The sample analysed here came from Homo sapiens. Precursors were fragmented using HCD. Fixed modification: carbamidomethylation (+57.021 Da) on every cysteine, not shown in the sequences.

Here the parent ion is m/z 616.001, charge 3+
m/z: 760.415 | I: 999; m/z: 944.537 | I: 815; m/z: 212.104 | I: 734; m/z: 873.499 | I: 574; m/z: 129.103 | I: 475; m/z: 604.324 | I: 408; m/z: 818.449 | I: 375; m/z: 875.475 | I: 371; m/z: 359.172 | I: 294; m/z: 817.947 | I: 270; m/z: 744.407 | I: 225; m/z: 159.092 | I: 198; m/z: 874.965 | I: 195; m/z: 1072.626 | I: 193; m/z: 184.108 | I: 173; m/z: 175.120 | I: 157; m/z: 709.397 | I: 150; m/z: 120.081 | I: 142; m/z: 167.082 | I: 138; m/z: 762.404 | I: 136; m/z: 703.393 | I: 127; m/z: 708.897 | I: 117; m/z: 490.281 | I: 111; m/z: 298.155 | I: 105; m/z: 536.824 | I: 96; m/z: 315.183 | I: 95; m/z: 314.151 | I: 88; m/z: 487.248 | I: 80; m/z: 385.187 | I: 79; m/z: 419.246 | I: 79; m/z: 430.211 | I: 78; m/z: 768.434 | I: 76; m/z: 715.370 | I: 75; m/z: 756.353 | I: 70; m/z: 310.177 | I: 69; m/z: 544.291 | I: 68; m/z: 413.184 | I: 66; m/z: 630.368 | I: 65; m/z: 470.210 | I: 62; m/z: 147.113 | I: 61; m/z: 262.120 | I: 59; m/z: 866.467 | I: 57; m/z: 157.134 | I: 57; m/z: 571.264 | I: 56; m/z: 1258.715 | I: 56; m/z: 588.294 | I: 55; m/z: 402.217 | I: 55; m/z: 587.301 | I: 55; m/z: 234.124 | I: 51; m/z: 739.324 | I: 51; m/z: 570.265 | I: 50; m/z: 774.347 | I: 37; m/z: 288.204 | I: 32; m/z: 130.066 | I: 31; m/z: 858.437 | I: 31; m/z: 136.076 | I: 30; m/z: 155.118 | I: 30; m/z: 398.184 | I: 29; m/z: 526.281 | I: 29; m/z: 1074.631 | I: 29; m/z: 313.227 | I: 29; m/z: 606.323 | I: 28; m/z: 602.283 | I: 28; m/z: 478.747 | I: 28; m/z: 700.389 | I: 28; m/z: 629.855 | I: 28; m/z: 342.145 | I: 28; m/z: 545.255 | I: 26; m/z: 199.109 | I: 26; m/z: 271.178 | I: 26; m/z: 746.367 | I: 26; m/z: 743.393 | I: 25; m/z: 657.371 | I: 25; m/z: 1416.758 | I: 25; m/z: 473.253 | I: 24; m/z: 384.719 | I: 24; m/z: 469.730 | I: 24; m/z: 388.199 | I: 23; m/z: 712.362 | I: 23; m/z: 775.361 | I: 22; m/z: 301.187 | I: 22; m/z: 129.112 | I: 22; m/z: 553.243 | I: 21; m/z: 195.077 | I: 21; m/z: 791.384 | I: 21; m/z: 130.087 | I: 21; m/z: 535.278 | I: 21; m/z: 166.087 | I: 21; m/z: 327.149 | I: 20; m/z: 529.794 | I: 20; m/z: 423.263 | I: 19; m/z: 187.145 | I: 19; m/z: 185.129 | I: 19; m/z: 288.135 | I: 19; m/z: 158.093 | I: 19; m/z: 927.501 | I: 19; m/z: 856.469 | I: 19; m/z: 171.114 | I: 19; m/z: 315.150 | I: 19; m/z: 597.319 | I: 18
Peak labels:
175.120	y1
288.204	y2
419.246	y3
490.281	y4
604.324	y5
703.393	y6
760.415	y7
873.499	y8
944.537	y9
1072.626	y10
536.824	y10^2
158.093	y1-NH3
271.178	y2-NH3
402.217	y3-NH3
473.253	y4-NH3
587.301	y5-NH3
743.393	y7-NH3
856.469	y8-NH3
927.501	y9-NH3
756.353	b6-H2O
535.278	b9-NH3^2
313.227	int. LKA
430.211	int. NAML
120.081	immonium F
Interpretation: [+42.0106]-NFDELLKALGVNAMLR
P(correct): 0.99
Elemental formula: C82H136N22O24S | Protein's organism: Homo sapiens | Observed mass: 1844.981 Da | Stretches of unproven order: N1-L6